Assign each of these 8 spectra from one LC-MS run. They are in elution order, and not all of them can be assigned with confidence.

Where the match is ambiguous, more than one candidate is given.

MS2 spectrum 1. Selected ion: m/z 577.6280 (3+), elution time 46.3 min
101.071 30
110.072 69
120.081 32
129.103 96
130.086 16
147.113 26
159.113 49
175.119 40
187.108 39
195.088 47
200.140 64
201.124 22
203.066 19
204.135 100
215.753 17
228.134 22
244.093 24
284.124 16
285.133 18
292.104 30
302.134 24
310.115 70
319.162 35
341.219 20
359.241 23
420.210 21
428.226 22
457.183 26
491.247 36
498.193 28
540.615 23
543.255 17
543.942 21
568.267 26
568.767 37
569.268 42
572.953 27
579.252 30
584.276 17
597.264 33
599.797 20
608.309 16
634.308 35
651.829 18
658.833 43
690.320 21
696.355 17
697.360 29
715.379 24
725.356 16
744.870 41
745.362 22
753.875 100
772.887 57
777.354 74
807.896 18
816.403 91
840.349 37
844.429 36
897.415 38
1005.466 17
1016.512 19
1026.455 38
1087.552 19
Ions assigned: 175.12 y1 +R, 359.24 y3 +AL, 1016.51 y9, 1087.55 y10 +A, 608.31 y11 2+ +Q, 658.83 y12 2+ +T, 715.38 y13 2+ +L, 772.89 y14 2+ +D, 816.40 y15 2+ +S, 187.11 b2 +VS, 302.13 b3 +D, 599.80 y11-NH3 2+, 807.90 y15-NH3 2+, 284.12 b3-H2O, 697.36 b7-H2O, 159.11 a2, 101.07 immonium Q
Proposed peptide: VSDLTQAANKN[Deamidated]NDALR (prob. 0.40); or VSDLTQAAN[Deamidated]KNNDALR (prob. 0.30); or VSDLTQAANKNN[Deamidated]DALR (prob. 0.25)
The site of the modification is ambiguous.
Protein: Desmin (Des, P31001)
Protein's organism: Mus musculus

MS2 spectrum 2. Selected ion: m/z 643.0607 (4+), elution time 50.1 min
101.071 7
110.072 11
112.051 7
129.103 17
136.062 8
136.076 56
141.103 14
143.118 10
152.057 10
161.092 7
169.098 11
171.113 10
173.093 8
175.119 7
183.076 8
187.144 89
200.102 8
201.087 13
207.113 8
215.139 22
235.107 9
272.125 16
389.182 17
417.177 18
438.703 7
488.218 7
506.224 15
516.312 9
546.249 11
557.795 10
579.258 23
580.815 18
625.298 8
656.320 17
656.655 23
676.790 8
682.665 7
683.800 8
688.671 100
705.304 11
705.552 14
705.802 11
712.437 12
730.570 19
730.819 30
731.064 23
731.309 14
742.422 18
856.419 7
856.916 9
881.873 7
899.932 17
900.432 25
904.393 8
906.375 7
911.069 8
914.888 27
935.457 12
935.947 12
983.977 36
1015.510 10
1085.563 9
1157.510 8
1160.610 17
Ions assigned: 516.31 y5, 712.44 y7 +PV, 1160.61 y11, 580.82 y11 2+, 856.42 y16 2+, 899.93 y17 2+ +S, 935.46 y18 2+ +A, 983.98 y19 2+ +P, 656.32 y19 3+, 688.67 y20 3+ +P, 201.09 b2 +EA, 272.13 b3 +A, 506.22 b5 +YA, 705.30 b14 2+, 129.10 y1-H2O, 183.08 b2-H2O, 417.18 b4-H2O, 488.22 b5-H2O, 173.09 a2, 101.07 immonium Q, 110.07 immonium H, 136.08 immonium Y, 656.66 y19 3+ iso1, 705.80 b14 2+ iso1, 856.92 y16 2+ iso1, 900.43 y17 2+ iso1
Proposed peptide: EAAYAPPASGN[Deamidated]QNHPGMYPVSGPKK (prob. 0.40); or EAAYAPPASGNQN[Deamidated]HPGMYPVSGPKK (prob. 0.40); or EAAYAPPASGNQ[Deamidated]NHPGMYPVSGPKK (prob. 0.05)
The site of the modification is ambiguous.
Protein: Lipoma-preferred partner homolog (Lpp, Q8BFW7)
Protein's organism: Mus musculus

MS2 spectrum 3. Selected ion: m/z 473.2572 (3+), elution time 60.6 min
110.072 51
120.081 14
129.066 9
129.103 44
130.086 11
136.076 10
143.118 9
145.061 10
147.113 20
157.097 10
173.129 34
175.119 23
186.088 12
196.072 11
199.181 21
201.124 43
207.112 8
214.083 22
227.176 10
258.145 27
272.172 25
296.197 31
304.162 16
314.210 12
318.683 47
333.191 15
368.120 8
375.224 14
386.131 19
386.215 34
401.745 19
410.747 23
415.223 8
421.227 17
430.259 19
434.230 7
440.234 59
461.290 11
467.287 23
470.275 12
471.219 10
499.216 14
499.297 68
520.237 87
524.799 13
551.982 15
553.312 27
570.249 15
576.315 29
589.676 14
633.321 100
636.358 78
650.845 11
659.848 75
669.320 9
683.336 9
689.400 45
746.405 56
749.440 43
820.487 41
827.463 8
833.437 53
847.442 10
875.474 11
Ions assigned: 175.12 y1 +R, 272.17 y2 +P, 386.22 y3 +N, 499.30 y4 +L, 636.36 y5 +H, 318.68 y5 2+, 749.44 y6 +L, 375.22 y6 2+, 820.49 y7 +A, 410.75 y7 2+, 467.29 y8 2+ +I, 524.80 y9 2+ +D, 553.31 y10 2+ +G, 421.23 y12 3+ +S[Dehydrated]S, 659.85 y13 2+ +G, 440.23 y13 3+, 157.10 b2 +VG, 669.32 b8, 650.85 y13-H2O 2+, 129.10 a2, 196.07 int GS[Dehydrated]S-H2O, 214.08 int GS[Dehydrated]S, 110.07 immonium H
Proposed peptide: VGS[Dehydrated]SGDIALHLNPR (prob. 0.45); or VGSS[Dehydrated]GDIALHLNPR (prob. 0.45)
The site of the modification is ambiguous.
Protein: Galectin-4 (Lgals4, Q8K419)
Protein's organism: Mus musculus

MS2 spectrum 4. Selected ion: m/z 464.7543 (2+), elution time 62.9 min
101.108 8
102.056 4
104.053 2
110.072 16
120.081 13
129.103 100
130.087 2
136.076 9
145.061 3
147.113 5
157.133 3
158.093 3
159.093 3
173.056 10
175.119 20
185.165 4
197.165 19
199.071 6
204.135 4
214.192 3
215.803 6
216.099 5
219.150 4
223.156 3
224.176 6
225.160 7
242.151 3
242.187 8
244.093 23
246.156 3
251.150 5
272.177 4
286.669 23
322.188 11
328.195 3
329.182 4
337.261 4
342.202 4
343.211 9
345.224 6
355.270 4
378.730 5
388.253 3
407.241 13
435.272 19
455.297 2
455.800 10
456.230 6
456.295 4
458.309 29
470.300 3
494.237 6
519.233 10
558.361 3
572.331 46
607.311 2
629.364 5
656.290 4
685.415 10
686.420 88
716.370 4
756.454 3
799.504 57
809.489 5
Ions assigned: 175.12 y1 +R, 322.19 y2 +F, 435.27 y3 +I, 572.33 y4 +H, 286.67 y4 2+, 685.42 y5 +I, 343.21 y5 2+, 756.45 y6 +A, 378.73 y6 2+, 407.24 y7 2+ +G, 173.06 b2 +N[Deamidated]G, 244.09 b3 +A, 494.24 b5 +IH, 158.09 y1-NH3, 145.06 a2, 216.10 a3, 242.15 int GAI, 110.07 immonium H, 120.08 immonium F
Proposed peptide: N[Deamidated]GAIHIFR (prob. 0.99)
Explained intensity: 33%
Protein: Periostin (Postn, Q62009)
Protein's organism: Mus musculus
Order not shown by the fragments: none

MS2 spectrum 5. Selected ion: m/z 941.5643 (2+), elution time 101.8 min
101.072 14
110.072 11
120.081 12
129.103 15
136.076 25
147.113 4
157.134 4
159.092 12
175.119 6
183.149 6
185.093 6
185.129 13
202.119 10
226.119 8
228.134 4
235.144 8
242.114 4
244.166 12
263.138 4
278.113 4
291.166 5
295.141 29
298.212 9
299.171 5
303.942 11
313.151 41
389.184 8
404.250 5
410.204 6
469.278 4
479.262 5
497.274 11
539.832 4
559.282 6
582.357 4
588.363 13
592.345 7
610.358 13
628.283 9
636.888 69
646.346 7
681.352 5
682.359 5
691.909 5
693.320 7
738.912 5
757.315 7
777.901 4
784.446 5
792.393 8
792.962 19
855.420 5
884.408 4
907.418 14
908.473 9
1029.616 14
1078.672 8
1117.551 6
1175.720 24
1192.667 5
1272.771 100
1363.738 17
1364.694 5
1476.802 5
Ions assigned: 147.11 y1 +K, 244.17 y2 +P, 1078.67 y11, 539.83 y11 2+, 1175.72 y12 +P, 588.36 y12 2+, 1272.77 y13 +P, 636.89 y13 2+, 792.96 y16 2+ +PSQ, 185.13 b2 +AL, 298.21 b3 +L, 610.36 b6 +PSQ, 129.10 y1-H2O, 784.45 y16-NH3 2+, 592.35 b6-H2O, 157.13 a2, 185.09 int PS, 226.12 int QP, 295.14 int PSQ-H2O, 299.17 int NAL, 313.15 int PSQ, 410.20 int PSQP, 101.07 immonium Q
Proposed peptide: ALLPSQPPPVAVNALGLPK (prob. 0.90)
Explained intensity: 58%
Protein: Palladin (Palld, Q9ET54)
Protein's organism: Mus musculus
Cleavage: one end was not made by the enzyme
Order not shown by the fragments: A1-L2, P4-Q6, P9-L17

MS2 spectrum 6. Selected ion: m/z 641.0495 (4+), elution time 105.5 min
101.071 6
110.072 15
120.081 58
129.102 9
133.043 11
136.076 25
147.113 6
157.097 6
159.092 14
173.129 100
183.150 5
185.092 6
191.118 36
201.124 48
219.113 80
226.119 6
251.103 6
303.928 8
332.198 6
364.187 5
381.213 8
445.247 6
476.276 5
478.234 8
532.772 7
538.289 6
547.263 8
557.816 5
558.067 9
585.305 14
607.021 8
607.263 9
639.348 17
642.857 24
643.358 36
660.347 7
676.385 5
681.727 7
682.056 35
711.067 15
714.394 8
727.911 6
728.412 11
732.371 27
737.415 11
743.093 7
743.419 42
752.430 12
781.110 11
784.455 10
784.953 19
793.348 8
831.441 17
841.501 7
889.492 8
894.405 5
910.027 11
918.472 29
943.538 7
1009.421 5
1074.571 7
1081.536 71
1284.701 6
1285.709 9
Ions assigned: 147.11 y1 +K, 478.23 y4 +AME, 793.35 y6 +WE, 894.41 y7 +T, 1009.42 y8 +D, 532.77 b10 2+, 129.10 y1-H2O, 110.07 immonium H, 133.04 immonium C(cam), 159.09 immonium W
Proposed peptide: DEHGKLLAEAVDLC[Carbamidomethyl]DTWEAMEK with an M+1 precursor (prob. 0.85)
Explained intensity: 8%
Protein: 3-alpha-hydroxysteroid dehydrogenase type 1 (Akr1c14, Q91WT7)
Protein's organism: Mus musculus
Order not shown by the fragments: D1-A10, V11-C14, W17-E18, A19-E21

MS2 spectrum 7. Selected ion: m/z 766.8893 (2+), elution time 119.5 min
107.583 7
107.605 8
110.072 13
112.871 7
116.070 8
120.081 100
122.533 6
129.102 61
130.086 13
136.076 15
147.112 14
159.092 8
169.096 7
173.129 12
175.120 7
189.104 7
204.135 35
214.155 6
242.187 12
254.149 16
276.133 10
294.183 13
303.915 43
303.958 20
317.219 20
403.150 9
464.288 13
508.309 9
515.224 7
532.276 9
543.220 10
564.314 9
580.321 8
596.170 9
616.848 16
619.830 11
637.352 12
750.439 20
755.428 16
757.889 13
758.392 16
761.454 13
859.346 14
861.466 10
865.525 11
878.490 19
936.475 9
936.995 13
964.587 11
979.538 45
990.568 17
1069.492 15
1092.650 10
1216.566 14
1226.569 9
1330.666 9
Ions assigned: 147.11 y1 +K, 204.14 y2 +G, 317.22 y3 +L, 464.29 y4 +F, 761.45 y7 +SPI, 990.57 y9 +TQ, 564.31 y10 2+ +H, 543.22 b4, 859.35 b7 +TQS, 1069.49 b9 +PI, 1216.57 b10 +F, 129.10 y1-H2O, 130.09 y1-NH3, 619.83 y11-H2O 2+, 515.22 a4, 757.89 parent-H2O 2+, 110.07 immonium H, 120.08 immonium F, 758.39 parent-H2O 2+ iso1
Proposed peptide: FEEHTQSPIFLGK (prob. 0.99)
Explained intensity: 47%
Protein: Alpha-1-antitrypsin 1-1 (Serpina1a, P07758)
Protein's organism: Mus musculus
Cleavage: one end was not made by the enzyme
Order not shown by the fragments: F1-E3, T5-Q6, P8-I9

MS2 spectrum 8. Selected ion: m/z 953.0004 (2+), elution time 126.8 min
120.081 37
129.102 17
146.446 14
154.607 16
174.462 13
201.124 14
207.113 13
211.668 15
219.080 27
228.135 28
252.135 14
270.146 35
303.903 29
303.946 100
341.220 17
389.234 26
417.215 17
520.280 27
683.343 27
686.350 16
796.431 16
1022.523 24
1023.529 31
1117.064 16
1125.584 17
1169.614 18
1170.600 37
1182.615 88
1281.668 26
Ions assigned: 389.23 y3 +LEK, 520.28 y4 +M, 683.34 y5 +Y, 796.43 y6 +L, 1125.58 y9 +ESL, 1182.62 y10 +G, 1281.67 y11 +V, 201.12 b2 +LS, 129.10 y1-H2O, 270.15 b3-H2O, 417.22 b4-H2O, 120.08 immonium F
Proposed peptide: LSSFSTVGESLLYMLEK with an M+1 precursor (prob. 0.90)
Explained intensity: 45%
Protein: Neuroglobin (Ngb, Q9ER97)
Protein's organism: Mus musculus
Order not shown by the fragments: L1-S2, S3-T6, E9-L11, L15-K17

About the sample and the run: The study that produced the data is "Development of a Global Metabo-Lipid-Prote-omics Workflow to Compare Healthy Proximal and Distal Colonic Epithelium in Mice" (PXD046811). The sample under study is from Mus musculus. The sample: genotype: wild type; health: healthy. Digest: trypsin. Which instrument and fragmentation? Q Exactive HF-X and HCD.